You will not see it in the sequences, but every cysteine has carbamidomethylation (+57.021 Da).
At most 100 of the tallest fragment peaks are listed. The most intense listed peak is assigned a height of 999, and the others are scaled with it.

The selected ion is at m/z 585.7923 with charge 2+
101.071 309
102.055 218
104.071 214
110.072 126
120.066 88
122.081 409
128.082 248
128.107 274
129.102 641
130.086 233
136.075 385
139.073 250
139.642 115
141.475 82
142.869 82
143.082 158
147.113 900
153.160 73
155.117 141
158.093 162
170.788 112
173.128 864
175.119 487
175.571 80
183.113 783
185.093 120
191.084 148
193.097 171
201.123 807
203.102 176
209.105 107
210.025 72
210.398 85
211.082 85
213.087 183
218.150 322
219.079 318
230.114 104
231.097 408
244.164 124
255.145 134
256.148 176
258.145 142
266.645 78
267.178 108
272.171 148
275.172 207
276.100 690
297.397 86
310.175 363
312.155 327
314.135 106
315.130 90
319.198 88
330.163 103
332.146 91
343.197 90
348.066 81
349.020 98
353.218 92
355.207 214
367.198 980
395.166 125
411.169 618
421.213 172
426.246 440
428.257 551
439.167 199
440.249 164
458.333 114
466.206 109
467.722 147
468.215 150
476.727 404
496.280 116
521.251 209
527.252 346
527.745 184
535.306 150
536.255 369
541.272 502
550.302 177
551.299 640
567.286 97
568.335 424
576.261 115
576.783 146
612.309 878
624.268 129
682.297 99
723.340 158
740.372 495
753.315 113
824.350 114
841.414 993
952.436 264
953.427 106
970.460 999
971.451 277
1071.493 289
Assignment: VTETQADAHAK (prob. 99%)
Backbone bonds with an ion: 10 of 10; Protein: Uncharacterized protein (AXG93_2727s1260, A0A176VBY7); Location: 345-355; Organism: Marchantia polymorpha; Precursor neutral mass: 1169.570 Da; Residues the ladder does not order: none
Assigned peaks: 101.071: imm. Q, 102.055: imm. E, 110.072: imm. H, 129.102: y1-H2O, 130.086: y1-NH3, 147.113: y1, 173.128: a2, 183.113: b2-H2O, 201.123: b2, 203.102: TE-CO internal, 209.105: AH internal, 213.087: TE-H2O internal, 218.150: y2, 230.114: TQ internal, 231.097: TE internal, 312.155: b3-H2O, 314.135: TET-H2O internal, 315.130: QAD internal, 330.163: b3, 332.146: TET internal, 355.207: y3, 395.166: ADAH internal, 421.213: y8++, 426.246: y4, 468.215: b9-H2O++, 476.727: y9-H2O++, 527.252: y10-H2O++, 527.745: y10-NH3++, 536.255: y10++, 541.272: y5, 576.783: p-H2O++, 612.309: y6, 723.340: y7-NH3, 740.372: y7, 841.414: y8, 952.436: y9-H2O, 953.427: b9, 970.460: y9, 1071.493: y10

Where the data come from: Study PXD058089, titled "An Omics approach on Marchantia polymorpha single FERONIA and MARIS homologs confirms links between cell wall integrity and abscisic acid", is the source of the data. Sample from Marchantia polymorpha. Experimental condition: run type: fraction series; material: thallus with rhizoids; pooled conditions: Tak-1, Tak-2, Mpfer-1, Mpmri-1; extract: strong cation exchange fractionation; fraction: SCX fraction 6. The digest was prepared with trypsin. Tandem mass spectra were obtained on Q Exactive Plus by means of HCD fragmentation.